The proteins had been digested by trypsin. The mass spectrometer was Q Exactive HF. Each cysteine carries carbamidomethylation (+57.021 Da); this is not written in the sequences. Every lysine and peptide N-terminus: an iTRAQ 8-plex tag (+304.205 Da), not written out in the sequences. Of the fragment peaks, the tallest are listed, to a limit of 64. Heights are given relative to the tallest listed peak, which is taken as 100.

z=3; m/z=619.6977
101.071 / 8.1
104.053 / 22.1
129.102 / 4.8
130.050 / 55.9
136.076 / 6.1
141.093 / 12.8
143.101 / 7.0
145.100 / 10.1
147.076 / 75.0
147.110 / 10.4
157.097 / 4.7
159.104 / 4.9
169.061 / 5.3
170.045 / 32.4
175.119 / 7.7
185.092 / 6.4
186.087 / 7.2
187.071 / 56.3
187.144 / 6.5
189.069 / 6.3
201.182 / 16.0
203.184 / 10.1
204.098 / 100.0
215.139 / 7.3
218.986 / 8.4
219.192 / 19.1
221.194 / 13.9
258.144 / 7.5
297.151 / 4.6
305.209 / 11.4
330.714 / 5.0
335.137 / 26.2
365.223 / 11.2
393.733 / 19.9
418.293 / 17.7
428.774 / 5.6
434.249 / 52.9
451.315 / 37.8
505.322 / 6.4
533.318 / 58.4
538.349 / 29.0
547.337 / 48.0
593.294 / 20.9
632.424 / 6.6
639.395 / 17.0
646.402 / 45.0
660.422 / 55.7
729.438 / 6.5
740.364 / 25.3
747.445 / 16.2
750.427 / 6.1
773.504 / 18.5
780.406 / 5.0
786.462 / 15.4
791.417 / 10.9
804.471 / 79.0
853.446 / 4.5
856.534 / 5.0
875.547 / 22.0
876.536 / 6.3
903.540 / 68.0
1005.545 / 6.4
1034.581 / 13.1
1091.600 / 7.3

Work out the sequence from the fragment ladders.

The precursor sits at m/z 619.6977 with charge 3+, so the neutral mass is 1856.071 Da.

y ladder (C-terminus first), start = water + proton (19.018):
y1 451.315: +432.297 = K(+304.21)
y2 538.349: +87.034 = S
y3 639.395: +101.046 = T
Subtract the last y ion from the whole peptide (MH+): 1217.68 = an open gap

b ladder as read from the N-terminus, with a proton (1.007) as the base:
b1 418.293: +417.286 = L/I with the terminal +304.21
b2 547.337: +129.044 = E
b3 660.422: +113.085 = L/I
b4 773.504: +113.082 = L/I

Between the cleavages of b 773.504 and y 639.395, by the precursor mass: 445.19 = an open gap

Putting the steps together: LELL[445.19]TSK. This is not a full sequence. Leu and Ile weigh the same, so both are written L.

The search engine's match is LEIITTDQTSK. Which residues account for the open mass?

Gap 445.19 -> TTDQ (445.181)
Peptide mass: 1856.072 Da (calculated).

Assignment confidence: firm, 99%
Ions assigned: 101.07 (Q immonium); 305.21 (cleaved tag); 418.29 (b1); 451.32 (y1); 538.35 (y2); 547.34 (b2); 632.42 (a3); 639.40 (y3); 660.42 (b3); 750.43 (y4-NH3); 773.50 (b4); 856.53 (b5-H2O)